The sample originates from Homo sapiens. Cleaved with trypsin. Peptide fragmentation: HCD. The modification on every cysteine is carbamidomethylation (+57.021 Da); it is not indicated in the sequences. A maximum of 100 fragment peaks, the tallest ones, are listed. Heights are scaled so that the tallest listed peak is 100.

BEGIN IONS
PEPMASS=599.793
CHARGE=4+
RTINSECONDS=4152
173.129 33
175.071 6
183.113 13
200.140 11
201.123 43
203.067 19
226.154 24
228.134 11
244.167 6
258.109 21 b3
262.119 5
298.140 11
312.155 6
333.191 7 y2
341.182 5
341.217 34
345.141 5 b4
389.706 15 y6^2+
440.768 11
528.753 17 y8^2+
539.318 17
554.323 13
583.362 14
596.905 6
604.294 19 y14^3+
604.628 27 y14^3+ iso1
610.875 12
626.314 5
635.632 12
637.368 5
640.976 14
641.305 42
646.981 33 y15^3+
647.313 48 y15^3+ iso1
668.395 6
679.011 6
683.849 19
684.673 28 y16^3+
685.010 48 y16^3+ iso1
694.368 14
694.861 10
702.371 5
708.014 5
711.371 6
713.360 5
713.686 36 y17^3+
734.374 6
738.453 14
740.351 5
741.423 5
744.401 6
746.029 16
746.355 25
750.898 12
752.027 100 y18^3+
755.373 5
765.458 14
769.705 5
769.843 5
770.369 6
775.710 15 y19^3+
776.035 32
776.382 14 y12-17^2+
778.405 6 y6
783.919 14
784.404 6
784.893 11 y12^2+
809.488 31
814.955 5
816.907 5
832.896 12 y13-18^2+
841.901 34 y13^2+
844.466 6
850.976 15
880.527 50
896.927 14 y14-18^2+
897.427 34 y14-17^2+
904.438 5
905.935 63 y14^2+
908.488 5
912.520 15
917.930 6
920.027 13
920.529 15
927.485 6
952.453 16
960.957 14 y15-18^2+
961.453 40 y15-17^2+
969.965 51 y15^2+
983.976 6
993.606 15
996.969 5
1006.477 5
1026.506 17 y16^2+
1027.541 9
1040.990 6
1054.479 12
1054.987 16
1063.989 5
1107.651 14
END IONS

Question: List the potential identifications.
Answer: AADSLQQNLQRDYDRAMSWK
How sure: secure
Likely co-fragmented peptide: LSEPKPIFFNLNIAAAKPTPPK, 4+, precursor 599.10. Ions: b2 201.123, y2 244.167, y3 341.217, y5 539.318, y7 738.453, y8 809.488, y9 880.527, b8 912.520, y10 993.606, y11 1107.651